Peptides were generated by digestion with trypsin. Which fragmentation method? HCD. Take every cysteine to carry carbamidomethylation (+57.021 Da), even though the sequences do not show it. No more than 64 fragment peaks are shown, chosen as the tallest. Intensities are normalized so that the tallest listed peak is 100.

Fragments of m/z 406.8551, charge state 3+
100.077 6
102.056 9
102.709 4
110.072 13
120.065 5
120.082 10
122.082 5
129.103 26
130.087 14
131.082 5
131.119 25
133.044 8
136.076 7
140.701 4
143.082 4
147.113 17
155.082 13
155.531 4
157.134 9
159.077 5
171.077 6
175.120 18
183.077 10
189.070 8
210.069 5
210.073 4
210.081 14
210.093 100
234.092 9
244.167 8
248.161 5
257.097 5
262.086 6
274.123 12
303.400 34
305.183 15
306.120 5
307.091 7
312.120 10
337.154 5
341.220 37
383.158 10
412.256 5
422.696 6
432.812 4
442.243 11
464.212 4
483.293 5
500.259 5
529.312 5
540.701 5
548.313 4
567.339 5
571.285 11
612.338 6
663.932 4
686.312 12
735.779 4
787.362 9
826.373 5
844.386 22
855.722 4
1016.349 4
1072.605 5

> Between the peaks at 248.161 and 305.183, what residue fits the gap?
With a residue mass of 57.021, glycine (G) matches the gap of 57.022.

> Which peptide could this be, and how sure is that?
LCTGTDEHGTK
P(correct): 0.99

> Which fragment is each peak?
- y1-H2O, 129.10
- y8, 844.39
- y1, 147.11
- y3, 305.18
- y1-NH3, 130.09
- H immonium, 110.07
- b2, 274.12
- y6, 686.31
- y4, 442.24
- y5, 571.29
- y7, 787.36
- E immonium, 102.06
- C(cam) immonium, 133.04
- y8++, 422.70
- y2, 248.16
- y8-H2O, 826.37
- y9-H2O++, 464.21